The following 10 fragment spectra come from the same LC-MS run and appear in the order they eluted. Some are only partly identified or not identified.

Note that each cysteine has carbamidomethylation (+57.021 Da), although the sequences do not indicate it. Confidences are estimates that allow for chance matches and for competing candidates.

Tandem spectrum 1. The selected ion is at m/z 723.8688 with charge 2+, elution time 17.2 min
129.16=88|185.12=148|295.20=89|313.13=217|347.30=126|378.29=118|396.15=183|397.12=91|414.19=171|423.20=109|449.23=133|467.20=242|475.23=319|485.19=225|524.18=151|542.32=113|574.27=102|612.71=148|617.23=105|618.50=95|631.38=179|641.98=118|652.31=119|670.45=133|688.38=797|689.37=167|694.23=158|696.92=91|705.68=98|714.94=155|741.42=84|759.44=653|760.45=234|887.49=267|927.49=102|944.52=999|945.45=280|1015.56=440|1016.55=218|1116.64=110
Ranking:
1) LAAM(ox)VVSAGEAGQAR [low, 40%]
2) another sequence or form [low, 60%]
Annotated peaks:
- 631.38: y6
- 688.38: y7
- 759.44: y8
- 185.12: b2
- 1016.55: b11
- 414.19: y4-NH3
- 485.19: y5-NH3 or b5-NH3
- 670.45: b7-H2O or y7-H2O
- 741.42: b8-H2O or y8-H2O
- 927.49: b10-H2O or y10-H2O
- 714.94: precursor-H2O++
- 689.37: y7 iso1
- 760.45: y8 iso1

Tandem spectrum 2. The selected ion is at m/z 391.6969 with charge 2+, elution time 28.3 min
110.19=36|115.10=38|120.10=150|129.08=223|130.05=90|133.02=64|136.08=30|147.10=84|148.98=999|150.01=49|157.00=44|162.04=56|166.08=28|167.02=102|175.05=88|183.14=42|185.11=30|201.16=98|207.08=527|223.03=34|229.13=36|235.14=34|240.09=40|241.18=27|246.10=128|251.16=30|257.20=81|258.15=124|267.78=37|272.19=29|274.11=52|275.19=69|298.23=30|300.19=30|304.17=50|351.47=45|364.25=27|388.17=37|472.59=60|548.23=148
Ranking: not identified

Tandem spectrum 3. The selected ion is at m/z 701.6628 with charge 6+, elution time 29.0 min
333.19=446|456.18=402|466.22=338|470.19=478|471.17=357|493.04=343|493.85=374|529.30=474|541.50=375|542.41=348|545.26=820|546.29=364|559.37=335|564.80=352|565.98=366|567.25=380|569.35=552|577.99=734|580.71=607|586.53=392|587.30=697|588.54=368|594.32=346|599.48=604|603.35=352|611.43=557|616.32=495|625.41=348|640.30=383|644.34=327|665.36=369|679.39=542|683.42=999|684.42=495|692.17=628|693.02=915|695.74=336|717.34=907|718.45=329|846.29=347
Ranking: unidentified

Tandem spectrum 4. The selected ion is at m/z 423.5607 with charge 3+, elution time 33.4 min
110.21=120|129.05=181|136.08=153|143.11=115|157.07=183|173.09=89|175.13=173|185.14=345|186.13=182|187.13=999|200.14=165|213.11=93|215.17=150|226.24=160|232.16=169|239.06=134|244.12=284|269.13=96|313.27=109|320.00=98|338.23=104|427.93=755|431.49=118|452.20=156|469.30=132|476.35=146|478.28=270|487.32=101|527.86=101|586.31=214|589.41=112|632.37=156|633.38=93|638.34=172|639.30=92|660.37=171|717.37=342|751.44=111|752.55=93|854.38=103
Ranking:
1) TLVTHMVENPK [high, 99%]
Mods: none
Stretches of unproven order: T1-L2, E8-N9, P10-K11
Annotated peaks:
- 244.12: y2
- 487.32: y4
- 586.31: y5
- 717.37: y6
- 854.38: y7
- 427.93: y7++
- 478.28: y8++
- 527.86: y9++
- 215.17: b2
- 129.05: y1-H2O
- 226.24: y2-H2O
- 187.13: a2
- 469.30: y4-H2O or y8-H2O++
- 110.21: H immonium

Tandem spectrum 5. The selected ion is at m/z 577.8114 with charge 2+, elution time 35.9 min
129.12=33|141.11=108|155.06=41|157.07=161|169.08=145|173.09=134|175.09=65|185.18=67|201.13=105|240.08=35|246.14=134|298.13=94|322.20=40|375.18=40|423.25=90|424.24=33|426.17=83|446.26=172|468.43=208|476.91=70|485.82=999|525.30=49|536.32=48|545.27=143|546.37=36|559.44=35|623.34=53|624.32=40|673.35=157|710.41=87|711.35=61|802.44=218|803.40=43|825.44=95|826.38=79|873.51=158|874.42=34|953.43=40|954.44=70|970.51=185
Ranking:
1) ALPAEQVAEAR [high, 99%]
Mods: none
Stretches of unproven order: A1-L2
Annotated peaks:
- 175.09: y1
- 246.14: y2
- 375.18: y3
- 446.26: y4
- 545.27: y5
- 673.35: y6
- 802.44: y7
- 873.51: y8
- 970.51: y9
- 485.82: y9++
- 185.18: b2
- 953.43: y9-NH3
- 157.07: a2 or y1-H2O
- 546.37: y5 iso1
- 803.40: y7 iso1
- 874.42: y8 iso1

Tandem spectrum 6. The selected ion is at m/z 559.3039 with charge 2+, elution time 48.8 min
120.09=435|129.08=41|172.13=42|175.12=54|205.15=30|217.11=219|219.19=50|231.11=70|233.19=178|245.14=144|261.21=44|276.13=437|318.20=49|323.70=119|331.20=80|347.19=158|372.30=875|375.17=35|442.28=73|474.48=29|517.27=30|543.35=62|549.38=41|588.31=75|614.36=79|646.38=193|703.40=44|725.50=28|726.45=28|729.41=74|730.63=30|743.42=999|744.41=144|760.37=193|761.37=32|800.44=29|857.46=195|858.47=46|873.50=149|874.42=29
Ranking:
1) AGFVPPSVTSR [fairly high, 95%]
Mods: none
Stretches of unproven order: A1-G2, S7-S10
Annotated peaks:
- 175.12: y1
- 549.38: y5
- 646.38: y6
- 323.70: y6++
- 743.42: y7
- 372.30: y7++
- 129.08: b2
- 276.13: b3
- 375.17: b4
- 245.14: y2-NH3
- 725.50: y7-H2O
- 726.45: y7-NH3
- 347.19: a4
- 120.09: F immonium
- 744.41: y7 iso1

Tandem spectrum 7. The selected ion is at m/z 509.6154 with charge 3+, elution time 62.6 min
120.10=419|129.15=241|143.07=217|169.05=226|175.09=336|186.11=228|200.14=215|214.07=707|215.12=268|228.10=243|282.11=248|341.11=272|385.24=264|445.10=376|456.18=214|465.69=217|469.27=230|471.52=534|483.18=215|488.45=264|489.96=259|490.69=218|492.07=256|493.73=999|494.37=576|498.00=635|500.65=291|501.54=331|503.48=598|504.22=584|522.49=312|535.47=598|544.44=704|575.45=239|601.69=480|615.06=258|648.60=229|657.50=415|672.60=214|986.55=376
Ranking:
1) VNLLTPEAEKAWR [low, 60%]
2) another sequence or form [low, 40%]
Annotated peaks:
- 175.09: y1
- 445.10: y7++
- 986.55: y8
- 493.73: y8++
- 544.44: y9++
- 657.50: y11++
- 214.07: b2
- 186.11: a2

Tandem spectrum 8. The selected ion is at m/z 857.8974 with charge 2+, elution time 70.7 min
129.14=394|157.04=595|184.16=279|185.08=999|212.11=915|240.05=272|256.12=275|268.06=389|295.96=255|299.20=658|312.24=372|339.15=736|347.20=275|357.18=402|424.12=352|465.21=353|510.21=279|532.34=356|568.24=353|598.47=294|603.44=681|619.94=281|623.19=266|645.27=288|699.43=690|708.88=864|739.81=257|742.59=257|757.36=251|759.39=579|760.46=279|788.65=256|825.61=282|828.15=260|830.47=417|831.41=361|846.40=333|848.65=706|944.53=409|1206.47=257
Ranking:
1) LANPNPDFFAYSCAK [fairly high, 90%]
Mods: only the fixed ones
Stretches of unproven order: L1-A2, P4-N5, P6-F8, A10-Y11, S12-K15
Annotated peaks:
- 465.21: y4
- 699.43: y6
- 846.40: y7
- 603.44: y10++
- 708.88: y12++
- 185.08: b2
- 299.20: b3
- 510.21: b5
- 129.14: y1-H2O
- 157.04: a2
- 848.65: precursor-H2O++

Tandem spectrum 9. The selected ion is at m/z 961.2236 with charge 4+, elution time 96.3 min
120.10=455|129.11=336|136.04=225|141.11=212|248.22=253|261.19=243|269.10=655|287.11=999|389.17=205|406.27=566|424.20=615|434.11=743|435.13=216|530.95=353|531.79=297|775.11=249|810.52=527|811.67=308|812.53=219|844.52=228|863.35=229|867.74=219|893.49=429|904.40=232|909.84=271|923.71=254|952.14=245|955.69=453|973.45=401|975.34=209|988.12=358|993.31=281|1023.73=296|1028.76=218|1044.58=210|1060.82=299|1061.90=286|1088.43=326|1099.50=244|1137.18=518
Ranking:
1) ASQFPEDSGPLAHPVRPESYIEISNFYTATIYNK [fairly high, 90%]
Mods: none
From protein: Aminopeptidase N (pepN, A0A7Y7UTU7)
Stretches of unproven order: A1-Q3, P5-D7, S8-G9, P10-P17, E18-F26, T28-I31, N33-K34
Annotated peaks:
- 261.19: y2
- 424.20: y3
- 810.52: y7
- 973.45: y8
- 1028.76: y17++
- 975.34: y25+++
- 1137.18: y30+++
- 287.11: b3
- 434.11: b4
- 775.11: b7
- 129.11: y1-H2O
- 141.11: b2-H2O
- 269.10: b3-H2O or y4++
- 993.31: b19-H2O++ or b19-NH3++
- 120.10: F immonium
- 136.04: Y immonium
- 435.13: b4 iso1
- 811.67: y7 iso1

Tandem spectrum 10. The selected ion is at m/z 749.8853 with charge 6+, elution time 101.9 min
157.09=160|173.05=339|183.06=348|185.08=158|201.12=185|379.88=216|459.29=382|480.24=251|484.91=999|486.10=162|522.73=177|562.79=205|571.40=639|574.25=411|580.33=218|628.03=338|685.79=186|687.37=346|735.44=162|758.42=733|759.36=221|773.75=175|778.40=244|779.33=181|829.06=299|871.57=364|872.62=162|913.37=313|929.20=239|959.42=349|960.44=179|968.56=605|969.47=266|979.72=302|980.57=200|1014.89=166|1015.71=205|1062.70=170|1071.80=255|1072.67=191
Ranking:
1) IADRMEENLSLLATAETWDNGKPIRETTAADLPLAIDHFR [fairly high, 90%]
Mods: none
Stretches of unproven order: I1-A2, D3-N8, L9-S10, L11-L32, H38-R40
Annotated peaks:
- 459.29: y3
- 574.25: y4
- 687.37: y5
- 758.42: y6
- 379.88: y6++
- 871.57: y7
- 968.56: y8
- 484.91: y8++
- 185.08: b2
- 959.42: b8
- 480.24: b8++
- 580.33: b10++
- 157.09: y1-H2O or a2
- 913.37: y24+++ or y16++
- 759.36: y6 iso1
- 872.62: y7 iso1
- 960.44: b8 iso1
- 969.47: y8 iso1

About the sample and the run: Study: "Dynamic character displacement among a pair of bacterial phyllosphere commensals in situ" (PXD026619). The study's record names Rhizobium sp. Leaf68 and Sphingomonas sp. Leaf257. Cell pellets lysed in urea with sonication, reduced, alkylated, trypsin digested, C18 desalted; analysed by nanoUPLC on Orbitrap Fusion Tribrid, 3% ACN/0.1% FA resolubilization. Digestion enzyme: trypsin. MS instrument: Orbitrap Fusion | fragmentation: HCD. Fragment masses are of low resolution, good to about 0.5 m/z.